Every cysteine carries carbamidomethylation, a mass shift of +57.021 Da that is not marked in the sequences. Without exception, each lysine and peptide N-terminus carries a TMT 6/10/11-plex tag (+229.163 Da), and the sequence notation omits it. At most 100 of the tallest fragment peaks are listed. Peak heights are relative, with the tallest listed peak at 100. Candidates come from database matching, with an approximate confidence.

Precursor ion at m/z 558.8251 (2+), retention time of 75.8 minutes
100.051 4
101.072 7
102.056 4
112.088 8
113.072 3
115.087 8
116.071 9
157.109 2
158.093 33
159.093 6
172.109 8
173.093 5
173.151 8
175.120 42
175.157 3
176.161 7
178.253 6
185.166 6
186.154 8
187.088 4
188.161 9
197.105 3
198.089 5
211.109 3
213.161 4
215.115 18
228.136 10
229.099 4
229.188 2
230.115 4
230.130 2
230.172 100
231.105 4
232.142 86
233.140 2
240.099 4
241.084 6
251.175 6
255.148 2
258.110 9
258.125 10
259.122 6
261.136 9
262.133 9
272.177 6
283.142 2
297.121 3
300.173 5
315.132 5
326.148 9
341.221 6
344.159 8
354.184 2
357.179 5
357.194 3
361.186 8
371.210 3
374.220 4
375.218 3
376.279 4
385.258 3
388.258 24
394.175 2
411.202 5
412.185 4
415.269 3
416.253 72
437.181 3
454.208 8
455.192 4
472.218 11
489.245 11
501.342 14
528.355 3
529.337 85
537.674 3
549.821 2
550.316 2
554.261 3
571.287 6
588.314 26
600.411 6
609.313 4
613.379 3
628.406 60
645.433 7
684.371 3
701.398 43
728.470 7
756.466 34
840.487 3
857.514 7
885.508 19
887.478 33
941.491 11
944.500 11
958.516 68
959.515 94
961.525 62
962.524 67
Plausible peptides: {"WIVQEGR": "firm, 99%"}
Monoisotopic mass: 1115.6290 Da; Mass error: +5.9 ppm; Share of listed intensity explained: 57%; Bonds covered: 6 of 6; Species: Desulfitobacterium hafniense; Order taken from the database: none
Interpreted peaks: whole tag (230.17) | y2+ (232.14) | b2+ (529.34) | b1+ (416.25) | b3+ (628.41) | y6+ (701.40) | y1+ (175.12) | b4+ (756.47) | y1-NH3+ (158.09) | y5+ (588.31) | a1+ (388.26) | b5+ (885.51) | y2-NH3+ (215.12) | a2+ (501.34) | y4+ (489.25) | y4-NH3+ (472.22) | VQ internal (228.14) | QE internal (258.11) | y3+ (361.19) | immonium R-NH3 (112.09) | y3-NH3+ (344.16) | immonium Q (101.07) | a5+ (857.51) | a4+ (728.47) | immonium W (159.09) | a3+ (600.41) | y5-NH3+ (571.29) | IV-CO internal (185.17) | IVQ internal (341.22) | VQE internal (357.18) | QEG internal (315.13) | IV internal (213.16) | QE-CO internal (230.12) | QE-H2O internal (240.10) | immonium E (102.06) | y6-NH3+ (684.37) | QEG-H2O internal (297.12) | y1-H2O+ (157.11) | precursor-H2O++ (549.82) | precursor-NH3++ (550.32)

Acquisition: The analysed material came from Desulfitobacterium hafniense DCB-2. Experimental condition: strain: DCB-2; material: cells; extract: OFF-Gel peptide fraction; fraction: 07. Proteolysis was carried out with trypsin. Setup: Orbitrap Fusion Lumos, HCD.